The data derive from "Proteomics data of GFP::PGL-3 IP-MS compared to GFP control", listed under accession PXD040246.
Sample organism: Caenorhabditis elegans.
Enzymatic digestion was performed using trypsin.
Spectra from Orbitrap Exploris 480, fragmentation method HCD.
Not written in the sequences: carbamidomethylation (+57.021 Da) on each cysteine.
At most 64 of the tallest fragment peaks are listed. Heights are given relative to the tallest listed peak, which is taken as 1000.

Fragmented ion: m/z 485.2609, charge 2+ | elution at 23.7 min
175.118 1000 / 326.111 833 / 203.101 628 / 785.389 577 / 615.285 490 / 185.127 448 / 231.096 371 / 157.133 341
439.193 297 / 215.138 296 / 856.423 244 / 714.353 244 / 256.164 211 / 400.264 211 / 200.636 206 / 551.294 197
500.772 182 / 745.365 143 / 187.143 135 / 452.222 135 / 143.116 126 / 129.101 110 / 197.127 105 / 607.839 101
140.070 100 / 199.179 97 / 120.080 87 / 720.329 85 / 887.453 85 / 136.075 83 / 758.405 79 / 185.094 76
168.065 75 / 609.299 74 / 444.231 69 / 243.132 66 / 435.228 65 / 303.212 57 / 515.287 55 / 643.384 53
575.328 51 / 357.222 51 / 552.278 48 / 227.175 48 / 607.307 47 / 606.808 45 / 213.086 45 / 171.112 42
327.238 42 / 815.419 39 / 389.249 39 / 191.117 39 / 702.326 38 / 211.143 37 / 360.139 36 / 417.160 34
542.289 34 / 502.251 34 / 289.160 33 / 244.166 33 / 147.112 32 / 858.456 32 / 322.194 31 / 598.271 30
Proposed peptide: LAAVYYNR (prob. 0.99)
PTMs: none | Theoretical neutral mass: 968.5080 Da | Precursor error: -0.7 ppm | Intensity explained: 39% | Backbone bonds with an ion: 7 of 7 | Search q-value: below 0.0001 | Protein's organism: Caenorhabditis elegans
Fragment assignments:
175.118 1000 = y1 / 326.111 833 = ? / 203.101 628 = ? / 785.389 577 = y6 / 615.285 490 = y4 / 185.127 448 = b2 / 231.096 371 = ? / 157.133 341 = a2
439.193 297 = ? / 215.138 296 = ? / 856.423 244 = y7 / 714.353 244 = y5 / 256.164 211 = b3 / 400.264 211 = ? / 200.636 206 = ? / 551.294 197 = ?
500.772 182 = ? / 745.365 143 = ? / 187.143 135 = ? / 452.222 135 = y3 / 143.116 126 = ? / 129.101 110 = ? / 197.127 105 = ? / 607.839 101 = ?
140.070 100 = ? / 199.179 97 = ? / 120.080 87 = ? / 720.329 85 = ? / 887.453 85 = ? / 136.075 83 = immonium Y / 758.405 79 = ? / 185.094 76 = ?
168.065 75 = ? / 609.299 74 = ? / 444.231 69 = ? / 243.132 66 = ? / 435.228 65 = ? / 303.212 57 = ? / 515.287 55 = ? / 643.384 53 = ?
575.328 51 = ? / 357.222 51 = ? / 552.278 48 = ? / 227.175 48 = ? / 607.307 47 = ? / 606.808 45 = ? / 213.086 45 = ? / 171.112 42 = ?
327.238 42 = ? / 815.419 39 = ? / 389.249 39 = ? / 191.117 39 = ? / 702.326 38 = ? / 211.143 37 = ? / 360.139 36 = ? / 417.160 34 = ?
542.289 34 = ? / 502.251 34 = ? / 289.160 33 = y2 / 244.166 33 = ? / 147.112 32 = ? / 858.456 32 = ? / 322.194 31 = ? / 598.271 30 = ?